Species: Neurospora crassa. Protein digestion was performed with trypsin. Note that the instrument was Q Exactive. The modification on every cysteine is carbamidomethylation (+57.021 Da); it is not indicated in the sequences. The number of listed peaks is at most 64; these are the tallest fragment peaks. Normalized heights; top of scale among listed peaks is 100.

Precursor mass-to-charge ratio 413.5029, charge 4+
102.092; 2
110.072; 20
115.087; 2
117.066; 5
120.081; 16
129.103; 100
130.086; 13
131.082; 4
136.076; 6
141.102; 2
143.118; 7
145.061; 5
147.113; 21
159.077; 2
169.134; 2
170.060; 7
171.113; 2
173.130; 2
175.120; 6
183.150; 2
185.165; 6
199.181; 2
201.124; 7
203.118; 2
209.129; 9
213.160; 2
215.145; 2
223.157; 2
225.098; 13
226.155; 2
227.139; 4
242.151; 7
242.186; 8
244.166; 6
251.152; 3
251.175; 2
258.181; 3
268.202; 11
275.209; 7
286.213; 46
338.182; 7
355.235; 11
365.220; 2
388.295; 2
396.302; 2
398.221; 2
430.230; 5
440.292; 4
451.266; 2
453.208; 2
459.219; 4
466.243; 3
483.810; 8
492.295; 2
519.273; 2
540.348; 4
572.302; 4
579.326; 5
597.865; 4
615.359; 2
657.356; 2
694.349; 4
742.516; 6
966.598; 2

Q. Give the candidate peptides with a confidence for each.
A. LKGSADLSHIQIIKK
Confidence in the match: 0.99
Could also be: none

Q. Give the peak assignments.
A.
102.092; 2 ?
110.072; 20 imm(H)
115.087; 2 ?
117.066; 5 ?
120.081; 16 ?
129.103; 100 y1-18
130.086; 13 y1-17
131.082; 4 ?
136.076; 6 ?
141.102; 2 b3-18^2
143.118; 7 ?
145.061; 5 ?
147.113; 21 y1
159.077; 2 ?
169.134; 2 ?
170.060; 7 ?
171.113; 2 ?
173.130; 2 ?
175.120; 6 ?
183.150; 2 ?
185.165; 6 ?
199.181; 2 ?
201.124; 7 ?
203.118; 2 ?
209.129; 9 ?
213.160; 2 ?
215.145; 2 ?
223.157; 2 ?
225.098; 13 ?
226.155; 2 ?
227.139; 4 ?
242.151; 7 ?
242.186; 8 b2
244.166; 6 ?
251.152; 3 ?
251.175; 2 ?
258.181; 3 y2-17
268.202; 11 ?
275.209; 7 y2
286.213; 46 ?
338.182; 7 int(LSH)
355.235; 11 int(IQI)
365.220; 2 ?
388.295; 2 y3
396.302; 2 ?
398.221; 2 ?
430.230; 5 ?
440.292; 4 y7^2
451.266; 2 int(LSHI)
453.208; 2 int(DLSH)
459.219; 4 ?
466.243; 3 int(SHIQ)
483.810; 8 y8^2
492.295; 2 int(HIQI)
519.273; 2 ?
540.348; 4 y9^2
572.302; 4 b6
579.326; 5 ?
597.865; 4 y10^2
615.359; 2 ?
657.356; 2 ?
694.349; 4 ?
742.516; 6 y6
966.598; 2 y8

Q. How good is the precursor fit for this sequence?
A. The deviation from the calculated m/z of 413.5030 is -0.2 ppm.

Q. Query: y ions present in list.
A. y1, y2, y3, y6, y7, y8, y9 and y10.

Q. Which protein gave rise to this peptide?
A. T-complex protein 1 subunit beta (NCU02207, Q7S465), residues 187 to 201.

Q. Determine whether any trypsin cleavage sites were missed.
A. The enzyme failed to cut after K2 and K14, giving a count of 2.